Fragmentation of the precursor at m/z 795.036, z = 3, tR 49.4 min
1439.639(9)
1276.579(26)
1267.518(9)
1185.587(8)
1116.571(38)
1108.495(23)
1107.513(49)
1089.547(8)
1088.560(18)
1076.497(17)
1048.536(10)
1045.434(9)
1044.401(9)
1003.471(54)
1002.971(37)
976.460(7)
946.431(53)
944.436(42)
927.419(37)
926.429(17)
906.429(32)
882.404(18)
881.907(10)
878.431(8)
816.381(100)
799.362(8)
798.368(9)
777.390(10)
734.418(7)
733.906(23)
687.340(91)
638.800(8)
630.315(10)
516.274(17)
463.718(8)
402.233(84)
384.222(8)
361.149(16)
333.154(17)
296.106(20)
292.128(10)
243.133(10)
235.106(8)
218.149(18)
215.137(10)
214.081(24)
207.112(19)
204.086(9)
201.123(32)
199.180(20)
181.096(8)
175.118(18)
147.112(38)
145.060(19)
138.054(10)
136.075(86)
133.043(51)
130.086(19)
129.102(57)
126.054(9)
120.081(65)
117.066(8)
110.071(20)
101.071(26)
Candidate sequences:
- GSSFLEREPLC[Carbamidomethyl]YQEGNNPSAK (confidence 0.99)
Mods: carbamidomethylation on C11
Chemical formula: C101H155N29O36S
Theoretical neutral mass: 2382.0910 Da
Share of listed intensity explained: 85%
Cleavages seen: 18 of 20
Source protein: Protein FAM228B (FAM228B, P0C875)
Measured neutral mass: 2382.086 Da
Peak labels:
1439.639(9) b12
1276.579(26) b11
1267.518(9) y11
1185.587(8) ?
1116.571(38) b10
1108.495(23) ?
1107.513(49) y10
1089.547(8) ?
1088.560(18) a10
1076.497(17) y18++
1048.536(10) ?
1045.434(9) ?
1044.401(9) ?
1003.471(54) b9
1002.971(37) y17++
976.460(7) ?
946.431(53) y16++
944.436(42) y9
927.419(37) y9-NH3
926.429(17) y9-H2O
906.429(32) b8
882.404(18) y15++ iso1
881.907(10) y15++
878.431(8) a8
816.381(100) y8
799.362(8) y8-NH3
798.368(9) y8-H2O
777.390(10) b7
734.418(7) ?
733.906(23) ?
687.340(91) y7
638.800(8) b11++
630.315(10) y6
516.274(17) y5
463.718(8) y9-H2O++
402.233(84) y4
384.222(8) y4-H2O
361.149(16) b4-H2O
333.154(17) ?
296.106(20) ?
292.128(10) internal YQ
243.133(10) internal LE
235.106(8) internal SF
218.149(18) y2
215.137(10) internal LE-CO
214.081(24) b3-H2O
207.112(19) internal SF-CO
204.086(9) ?
201.123(32) y2-NH3
199.180(20) ?
181.096(8) ?
175.118(18) ?
147.112(38) y1
145.060(19) b2
138.054(10) ?
136.075(86) immonium Y
133.043(51) immonium C(cam)
130.086(19) y1-NH3
129.102(57) y1-H2O
126.054(9) ?
120.081(65) immonium F
117.066(8) a2
110.071(20) ?
101.071(26) immonium Q

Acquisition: The biological source of the sample is Homo sapiens. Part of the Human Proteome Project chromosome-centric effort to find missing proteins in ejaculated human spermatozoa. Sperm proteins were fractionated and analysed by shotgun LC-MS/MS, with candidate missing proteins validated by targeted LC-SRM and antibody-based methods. Recorded for this sample: material: ejaculated spermatozoa. Enzyme used for proteolysis: trypsin. Peptides were fragmented with HCD.